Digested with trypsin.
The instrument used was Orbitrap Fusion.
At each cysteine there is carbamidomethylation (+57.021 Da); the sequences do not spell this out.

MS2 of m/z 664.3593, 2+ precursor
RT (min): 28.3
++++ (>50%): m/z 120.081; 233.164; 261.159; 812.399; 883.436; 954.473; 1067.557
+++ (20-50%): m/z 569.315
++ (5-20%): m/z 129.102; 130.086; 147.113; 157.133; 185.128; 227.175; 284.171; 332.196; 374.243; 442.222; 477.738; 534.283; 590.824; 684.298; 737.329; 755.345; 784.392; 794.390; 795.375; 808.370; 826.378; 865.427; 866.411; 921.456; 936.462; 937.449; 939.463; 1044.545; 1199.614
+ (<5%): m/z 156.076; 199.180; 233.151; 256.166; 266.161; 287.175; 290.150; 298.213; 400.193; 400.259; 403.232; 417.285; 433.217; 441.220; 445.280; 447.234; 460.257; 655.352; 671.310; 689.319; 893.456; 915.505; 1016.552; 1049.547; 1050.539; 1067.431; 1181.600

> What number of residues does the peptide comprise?
It has 12 residues.

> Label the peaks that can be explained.
147.11: y1
284.17: y2
569.32: y4
812.40: y7
883.44: y8
442.22: y8(2+)
954.47: y9
477.74: y9(2+)
1067.56: y10
534.28: y10(2+)
590.82: y11(2+)
261.16: b2
374.24: b3
445.28: b4
915.51: b9
1044.55: b10
1181.60: b11
129.10: y1-H2O
130.09: y1-NH3
266.16: y2-H2O
794.39: y7-H2O
795.38: y7-NH3
865.43: y8-H2O
866.41: y8-NH3
433.22: y8-H2O(2+)
936.46: y9-H2O
937.45: y9-NH3
1049.55: y10-H2O
1050.54: y10-NH3
233.16: a2
417.29: a4
1016.55: a10
655.35: precursor-H2O(2+)
157.13: int LA-CO
185.13: int LA
199.18: int LL-CO
227.18: int LL
256.17: int LAA
298.21: int LLA
400.19: int GADR
120.08: imm F

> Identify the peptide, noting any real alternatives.
FLLAAGADREHK (99%)

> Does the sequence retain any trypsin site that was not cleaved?
1 found, after R9.

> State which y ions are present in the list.
y1, y2, y4, y7, y8, y9, y10 and y11.

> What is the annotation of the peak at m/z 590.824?
Assignment for m/z 590.824: y11(2+), i.e. the last 11 residues (LLAAGADREHK), charge 2+.

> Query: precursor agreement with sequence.
The calculated m/z comes out at 664.3595, for an error of -0.3 ppm.